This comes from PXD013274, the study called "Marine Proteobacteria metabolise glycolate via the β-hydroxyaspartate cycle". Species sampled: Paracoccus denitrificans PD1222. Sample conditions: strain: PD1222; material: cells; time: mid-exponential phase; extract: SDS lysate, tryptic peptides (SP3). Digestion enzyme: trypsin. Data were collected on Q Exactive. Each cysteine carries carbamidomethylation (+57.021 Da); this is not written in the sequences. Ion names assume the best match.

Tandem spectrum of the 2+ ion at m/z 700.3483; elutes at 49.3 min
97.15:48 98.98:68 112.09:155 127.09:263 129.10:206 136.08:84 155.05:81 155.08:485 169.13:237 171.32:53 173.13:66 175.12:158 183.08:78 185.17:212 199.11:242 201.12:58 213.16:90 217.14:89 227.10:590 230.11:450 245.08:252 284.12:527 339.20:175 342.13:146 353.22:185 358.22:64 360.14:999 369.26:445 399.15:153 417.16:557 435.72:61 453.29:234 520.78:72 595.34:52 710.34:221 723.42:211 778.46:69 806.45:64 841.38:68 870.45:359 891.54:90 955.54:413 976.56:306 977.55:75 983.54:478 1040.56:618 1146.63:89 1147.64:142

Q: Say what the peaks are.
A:
* 360.14 = y3
* 417.16 = y4
* 213.16 = b2
* 369.26 = b3
* 723.42 = b6
* 870.45 = b7
* 435.72 = b7(2+)
* 983.54 = b8
* 1040.56 = b9
* 520.78 = b9(2+)
* 245.08 = y2-18
* 342.13 = y3-18
* 399.15 = y4-18
* 806.45 = b7-64
* 976.56 = b9-64
* 185.17 = a2
* 955.54 = a8
* 127.09 = int GP-28
* 155.08 = int GP
* 199.11 = int PE-28
* 227.10 = int PE
* 284.12 = int GPE
* 112.09 = immonium R-17

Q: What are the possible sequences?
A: IVRPEQM[Oxidation]IGPED
Probability correct: 99%